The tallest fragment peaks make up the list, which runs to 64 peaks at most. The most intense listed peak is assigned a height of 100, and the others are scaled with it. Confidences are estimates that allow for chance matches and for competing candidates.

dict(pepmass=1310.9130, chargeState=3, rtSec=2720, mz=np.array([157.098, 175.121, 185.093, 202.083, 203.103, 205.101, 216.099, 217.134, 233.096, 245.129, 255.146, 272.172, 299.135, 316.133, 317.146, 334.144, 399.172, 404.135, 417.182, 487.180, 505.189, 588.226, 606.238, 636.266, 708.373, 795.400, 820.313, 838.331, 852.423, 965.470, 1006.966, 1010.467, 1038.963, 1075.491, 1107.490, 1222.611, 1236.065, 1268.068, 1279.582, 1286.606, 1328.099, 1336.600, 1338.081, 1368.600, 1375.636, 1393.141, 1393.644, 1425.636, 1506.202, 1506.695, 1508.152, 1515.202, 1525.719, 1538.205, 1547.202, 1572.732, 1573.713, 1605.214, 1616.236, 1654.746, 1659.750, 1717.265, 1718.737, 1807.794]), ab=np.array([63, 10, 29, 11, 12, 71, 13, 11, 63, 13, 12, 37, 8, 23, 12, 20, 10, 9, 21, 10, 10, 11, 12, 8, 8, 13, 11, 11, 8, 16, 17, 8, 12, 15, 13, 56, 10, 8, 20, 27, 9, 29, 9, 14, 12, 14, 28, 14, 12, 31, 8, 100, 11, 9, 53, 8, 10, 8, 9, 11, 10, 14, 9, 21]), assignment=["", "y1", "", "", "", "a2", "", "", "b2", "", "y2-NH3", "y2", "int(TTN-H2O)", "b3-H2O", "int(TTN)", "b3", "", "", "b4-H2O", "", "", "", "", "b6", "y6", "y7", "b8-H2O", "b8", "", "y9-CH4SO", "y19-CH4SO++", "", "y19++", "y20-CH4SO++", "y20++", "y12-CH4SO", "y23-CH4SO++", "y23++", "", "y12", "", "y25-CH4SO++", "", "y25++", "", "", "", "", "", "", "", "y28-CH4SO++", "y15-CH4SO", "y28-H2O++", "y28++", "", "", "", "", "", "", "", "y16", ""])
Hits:
- TMTTNSSDPFLNSGTYHSRDESTDSGLSM(ox)SSYSVPR: 90%
PTMs: oxidation on M29 | Chemical formula: C161H248N46O65S2 | Explained intensity: 60% | Source protein: Transcriptional coactivator YAP1 (YAP1, P46937) | Position in protein: 376-411 | Organism: Homo sapiens

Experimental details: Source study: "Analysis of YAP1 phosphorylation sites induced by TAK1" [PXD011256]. This one is from Homo sapiens. The sample: strain: HEK293T; material: cells; genotype: Flag-YAP with HA-TAK1 kinase-dead overexpression; extract: anti-Flag immunoprecipitate (YAP). Protease for the digest: trypsin. Fragment spectra were generated by HCD and measured on LTQ Orbitrap Elite.